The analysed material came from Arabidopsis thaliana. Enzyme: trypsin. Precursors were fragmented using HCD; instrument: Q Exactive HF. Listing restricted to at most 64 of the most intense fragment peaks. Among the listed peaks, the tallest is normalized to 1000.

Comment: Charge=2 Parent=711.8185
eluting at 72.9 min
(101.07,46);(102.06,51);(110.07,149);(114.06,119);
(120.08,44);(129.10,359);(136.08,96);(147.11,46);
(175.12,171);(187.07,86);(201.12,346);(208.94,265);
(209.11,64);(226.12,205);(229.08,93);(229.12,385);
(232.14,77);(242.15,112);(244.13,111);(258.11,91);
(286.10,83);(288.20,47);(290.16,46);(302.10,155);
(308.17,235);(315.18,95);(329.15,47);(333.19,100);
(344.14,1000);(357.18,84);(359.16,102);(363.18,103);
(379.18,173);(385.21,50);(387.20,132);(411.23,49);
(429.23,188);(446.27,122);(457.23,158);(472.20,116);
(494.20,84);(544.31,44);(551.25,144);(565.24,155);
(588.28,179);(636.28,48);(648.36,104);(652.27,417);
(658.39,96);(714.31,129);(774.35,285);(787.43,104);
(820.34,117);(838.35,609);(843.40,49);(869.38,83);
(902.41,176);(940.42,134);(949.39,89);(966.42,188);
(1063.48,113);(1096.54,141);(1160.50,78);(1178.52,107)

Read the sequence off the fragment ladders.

Precursor neutral mass is 1421.622 Da (m/z 711.8185, charge state 2+).

Beginning at water plus a proton (19.018), read the y ions from the C-terminus:
y1 175.12: +156.10 = R
y3 379.18: +204.06 = possibly G + M(+15.99)
y4 494.20: +115.02 = D
y5 565.24: +71.04 = A
y6 652.27: +87.03 = S
y7 838.35: +186.08 = W
y8 966.42: +128.07 = Q
Interval from the last y ion to the full peptide (MH+): 456.21 = a gap, left open

b ions: N-terminus first, starting mass one proton (1.007):
b2 229.12: +228.11 = possibly D + L/I, or E + V, or M + P
b3 344.14: +115.02 = D
b4 457.23: +113.09 = L/I

These singly charged ions give only part of the sequence: [228.11 Da]DLQWSAD[204.06 Da]R. Each L may be isoleucine.

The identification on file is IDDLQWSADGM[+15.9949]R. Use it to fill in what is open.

- ID: calculated 228.111, observed 228.11
- GM[+15.9949]: calculated 204.057, observed 204.06
The peptide's calculated mass is 1421.625 Da.

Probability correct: 99%
Interpreted peaks:
175.12 y1
379.18 y3
494.20 y4
565.24 y5
652.27 y6
838.35 y7
966.42 y8
229.12 b2
344.14 b3
457.23 b4
315.18 y3-CH4SO
588.28 y6-CH4SO
774.35 y7-CH4SO
820.34 y7-H2O
902.41 y8-CH4SO
949.39 y8-NH3
201.12 a2
429.23 a4
187.07 int AD
242.15 int LQ
357.18 int DLQ
472.20 int DDLQ
101.07 immonium Q